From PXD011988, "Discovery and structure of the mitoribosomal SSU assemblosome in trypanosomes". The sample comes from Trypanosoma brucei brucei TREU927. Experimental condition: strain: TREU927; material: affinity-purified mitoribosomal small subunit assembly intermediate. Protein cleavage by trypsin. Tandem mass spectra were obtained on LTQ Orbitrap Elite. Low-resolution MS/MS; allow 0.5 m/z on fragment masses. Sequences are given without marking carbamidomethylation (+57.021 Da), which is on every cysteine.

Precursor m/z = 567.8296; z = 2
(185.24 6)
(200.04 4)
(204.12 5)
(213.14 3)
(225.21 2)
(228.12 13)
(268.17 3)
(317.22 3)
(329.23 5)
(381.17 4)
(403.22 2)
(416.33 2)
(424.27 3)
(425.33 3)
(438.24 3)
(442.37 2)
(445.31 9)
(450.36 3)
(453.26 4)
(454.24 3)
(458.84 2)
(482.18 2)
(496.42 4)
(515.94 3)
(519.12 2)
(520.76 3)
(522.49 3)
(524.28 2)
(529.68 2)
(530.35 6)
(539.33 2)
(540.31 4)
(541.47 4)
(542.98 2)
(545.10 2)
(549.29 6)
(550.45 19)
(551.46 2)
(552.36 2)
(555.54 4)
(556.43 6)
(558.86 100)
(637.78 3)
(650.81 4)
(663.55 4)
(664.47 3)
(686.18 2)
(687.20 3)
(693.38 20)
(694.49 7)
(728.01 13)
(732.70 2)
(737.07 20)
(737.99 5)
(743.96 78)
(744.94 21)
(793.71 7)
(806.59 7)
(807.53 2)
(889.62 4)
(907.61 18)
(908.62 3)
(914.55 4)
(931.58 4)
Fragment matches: precursor-18(2+) = 558.86, y6 = 693.38, y8 = 907.61, b2 = 228.12, y8-18(2+) = 445.31, y6+i = 694.49, y7 = 806.59, y5 = 530.35, y2 = 204.12, b3 = 329.23, y8-18 = 889.62, b8 = 931.58, b8-17 = 914.55, b4-18 = 424.27, y8+i = 908.62, y3 = 317.22, b4 = 442.37, y7+i = 807.53, y4 = 416.33
Possible peptides:
- LNTLYNVIGK	very strong, 99%
Calculated monoisotopic mass: 1133.6445 Da
Precursor error: +0.2 ppm
Share of listed intensity explained: 43%
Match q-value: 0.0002
From protein: oxoglutarate dehydrogenase (succinyl-transferring) (Tb11.01.1740, Q383T1)
Organism: Trypanosoma brucei